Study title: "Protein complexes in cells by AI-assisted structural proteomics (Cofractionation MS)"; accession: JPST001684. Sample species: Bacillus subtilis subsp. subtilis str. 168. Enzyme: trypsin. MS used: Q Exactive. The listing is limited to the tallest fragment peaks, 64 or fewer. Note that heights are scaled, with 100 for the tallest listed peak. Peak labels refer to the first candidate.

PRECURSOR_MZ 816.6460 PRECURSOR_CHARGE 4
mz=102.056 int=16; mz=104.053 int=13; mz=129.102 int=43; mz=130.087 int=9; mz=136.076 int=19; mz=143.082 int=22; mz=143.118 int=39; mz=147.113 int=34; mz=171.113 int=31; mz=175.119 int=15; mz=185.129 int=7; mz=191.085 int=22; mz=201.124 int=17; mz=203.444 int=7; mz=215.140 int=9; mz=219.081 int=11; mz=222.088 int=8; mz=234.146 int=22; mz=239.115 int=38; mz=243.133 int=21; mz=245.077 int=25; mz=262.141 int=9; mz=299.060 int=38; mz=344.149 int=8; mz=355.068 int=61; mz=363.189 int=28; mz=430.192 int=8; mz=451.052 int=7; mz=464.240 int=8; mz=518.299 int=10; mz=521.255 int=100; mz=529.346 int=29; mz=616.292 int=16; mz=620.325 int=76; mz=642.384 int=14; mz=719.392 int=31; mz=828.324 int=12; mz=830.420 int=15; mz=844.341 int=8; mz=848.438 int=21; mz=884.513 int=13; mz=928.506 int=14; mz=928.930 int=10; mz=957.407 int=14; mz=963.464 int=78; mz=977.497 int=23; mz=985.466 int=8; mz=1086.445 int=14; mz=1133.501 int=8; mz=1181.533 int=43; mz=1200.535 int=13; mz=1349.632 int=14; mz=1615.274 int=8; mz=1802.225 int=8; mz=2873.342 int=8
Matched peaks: 147.113 is y1+, 262.141 is y2+, 363.189 is y3+, 464.240 is y4+, 521.255 is y5+, 620.325 is y6+, 719.392 is y7+, 848.438 is y8+, 963.464 is y9+, 1181.533 is y11+, 239.115 is b2+, 844.341 is b8+, 957.407 is b9+, 1086.445 is b10+, 928.930 is b17++, 985.466 is b18++, 129.102 is y1-H2O+, 130.087 is y1-NH3+, 830.420 is y8-H2O+, 143.118 is internal-GI-CO, 171.113 is internal-GI, 191.085 is internal-SM-CO, 201.124 is internal-IS, 215.140 is internal-IE-CO, 219.081 is internal-SM, 243.133 is internal-IE, 245.077 is internal-DE, 102.056 is Imm-E, 104.053 is Imm-M
Possible sequences:
#1 THTM(ox)ENGGIELETGKELIISMDEVVGTTDK (confident)
Mods: oxidation on M4
Elemental formula: C136H227N35O53S2
Monoisotopic mass: 3262.5585 Da
Matched intensity: 66%
Bond coverage: 16 of 29
Source protein: Pyruvate kinase (pyk, P80885)
Position in protein: 74-103
Species: Bacillus subtilis
Measured neutral mass: 3262.555 Da